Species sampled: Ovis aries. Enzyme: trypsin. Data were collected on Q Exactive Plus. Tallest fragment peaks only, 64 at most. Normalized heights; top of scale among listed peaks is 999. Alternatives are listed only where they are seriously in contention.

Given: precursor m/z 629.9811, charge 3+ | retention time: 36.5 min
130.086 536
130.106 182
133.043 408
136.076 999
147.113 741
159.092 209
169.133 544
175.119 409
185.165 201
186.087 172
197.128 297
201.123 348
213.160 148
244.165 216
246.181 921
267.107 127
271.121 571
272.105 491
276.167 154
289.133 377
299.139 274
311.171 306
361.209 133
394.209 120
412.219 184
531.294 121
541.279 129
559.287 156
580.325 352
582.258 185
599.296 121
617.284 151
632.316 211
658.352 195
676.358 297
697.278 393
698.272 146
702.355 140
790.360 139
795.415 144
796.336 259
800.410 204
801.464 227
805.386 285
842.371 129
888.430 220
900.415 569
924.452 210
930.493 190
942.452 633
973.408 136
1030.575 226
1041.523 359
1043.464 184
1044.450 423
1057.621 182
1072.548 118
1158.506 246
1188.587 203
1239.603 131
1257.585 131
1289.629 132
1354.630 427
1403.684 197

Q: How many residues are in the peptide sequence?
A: Number of residues: 16.

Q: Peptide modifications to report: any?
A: Yes - carbamidomethylation on C1.

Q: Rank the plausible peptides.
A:
  C(+57.02)KPVNTFVHESLDDVK - firm

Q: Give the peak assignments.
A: [(246.18, "y2"), (147.11, "y1"), (942.45, "y8"), (271.12, "b2-H2O"), (130.09, "y1-NH3"), (272.11, "b2-NH3"), (133.04, "a1"), (289.13, "b2"), (1041.52, "y9"), (311.17, "int PVN"), (676.36, "y6"), (805.39, "y7"), (924.45, "y8-H2O"), (800.41, "y14 2+"), (1188.59, "y10"), (1403.68, "y12"), (658.35, "int PVNTFV"), (412.22, "int PVNT"), (559.29, "int PVNTF"), (361.21, "y3"), (1289.63, "y11"), (599.30, "b5")]

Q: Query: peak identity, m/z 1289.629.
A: m/z 1289.629 is labelled y11, which refers to the last 11 residues (TFVHESLDDVK), charge 1+.

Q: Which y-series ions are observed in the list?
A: y1, y2, y3, y6, y7, y8, y9, y10, y11, y12 and y14.